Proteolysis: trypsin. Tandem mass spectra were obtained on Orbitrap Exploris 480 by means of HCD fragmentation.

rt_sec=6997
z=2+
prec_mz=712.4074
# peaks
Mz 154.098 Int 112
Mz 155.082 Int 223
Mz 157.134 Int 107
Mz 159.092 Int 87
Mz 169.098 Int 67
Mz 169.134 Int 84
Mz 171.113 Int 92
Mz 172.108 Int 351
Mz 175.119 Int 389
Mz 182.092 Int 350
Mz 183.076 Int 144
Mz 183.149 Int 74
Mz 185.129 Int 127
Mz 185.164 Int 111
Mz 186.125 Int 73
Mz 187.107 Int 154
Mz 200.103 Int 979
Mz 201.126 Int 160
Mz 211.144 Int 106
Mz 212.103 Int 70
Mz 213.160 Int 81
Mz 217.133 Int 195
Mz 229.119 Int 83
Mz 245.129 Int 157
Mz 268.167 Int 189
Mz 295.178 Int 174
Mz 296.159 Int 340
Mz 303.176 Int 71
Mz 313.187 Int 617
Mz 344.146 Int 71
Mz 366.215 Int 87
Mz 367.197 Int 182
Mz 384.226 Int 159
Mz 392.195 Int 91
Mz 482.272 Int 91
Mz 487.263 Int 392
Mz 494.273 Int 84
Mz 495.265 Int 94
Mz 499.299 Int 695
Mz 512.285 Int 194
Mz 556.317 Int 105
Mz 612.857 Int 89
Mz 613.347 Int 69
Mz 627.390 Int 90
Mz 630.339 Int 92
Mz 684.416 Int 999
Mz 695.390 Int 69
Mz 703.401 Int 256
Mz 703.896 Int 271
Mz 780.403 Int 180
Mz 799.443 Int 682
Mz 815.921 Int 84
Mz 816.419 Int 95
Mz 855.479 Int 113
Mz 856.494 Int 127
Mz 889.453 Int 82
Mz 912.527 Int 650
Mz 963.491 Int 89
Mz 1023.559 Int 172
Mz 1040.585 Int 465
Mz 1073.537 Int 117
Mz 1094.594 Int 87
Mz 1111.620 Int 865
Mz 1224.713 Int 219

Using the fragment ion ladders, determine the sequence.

Charge 2+ and m/z 712.4074 put the neutral mass of the precursor at 1422.800 Da.

The y ions, taken from the C-terminus, build up from water plus a proton (19.018):
y1 175.119: +156.101 = R
y2 303.176: +128.057 = Q
y4 499.299: +196.123 = a gap, perhaps P + V
y5 627.390: +128.091 = K
y6 684.416: +57.026 = G
y7 799.443: +115.027 = D
y8 912.527: +113.084 = L/I
y9 1040.585: +128.058 = Q
y10 1111.620: +71.035 = A
y11 1224.713: +113.093 = L/I
From the end of the y ladder to the whole peptide (MH+): 199.09 = a gap, perhaps A + Q

Stepping through the b ions from the N-terminus, beginning from a proton (1.007):
b2 200.103: +199.096 = a gap, perhaps A + Q
b3 313.187: +113.084 = L/I
b4 384.226: +71.039 = A
b5 512.285: +128.059 = Q

These singly charged ions give only part of the sequence: [199.096]LAQLDGK[196.123]QR. L is written for L/I.

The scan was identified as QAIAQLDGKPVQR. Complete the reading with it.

QA weighs 199.096, for the gap of 199.096.
PV weighs 196.121, for the gap of 196.123.
Its calculated mass is 1422.794 Da, and the precursor gives 1422.800.

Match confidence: 0.99
Peak assignments: 157.134 -> int AI-CO, 172.108 -> a2, 175.119 -> y1, 182.092 -> b2-H2O, 183.076 -> b2-NH3, 185.129 -> int AI, 186.125 -> int GK, 200.103 -> b2, 229.119 -> int LD, 295.178 -> b3-H2O, 296.159 -> b3-NH3, 303.176 -> y2, 313.187 -> b3, 366.215 -> b4-H2O, 367.197 -> b4-NH3, 384.226 -> b4, 482.272 -> y4-NH3, 494.273 -> b5-H2O, 499.299 -> y4, 512.285 -> b5, 556.317 -> y10(2+), 612.857 -> y11(2+), 627.390 -> y5, 684.416 -> y6, 703.401 -> prec-H2O(2+), 703.896 -> prec-NH3(2+), 799.443 -> y7, 912.527 -> y8, 1023.559 -> y9-NH3, 1040.585 -> y9, 1094.594 -> y10-NH3, 1111.620 -> y10, 1224.713 -> y11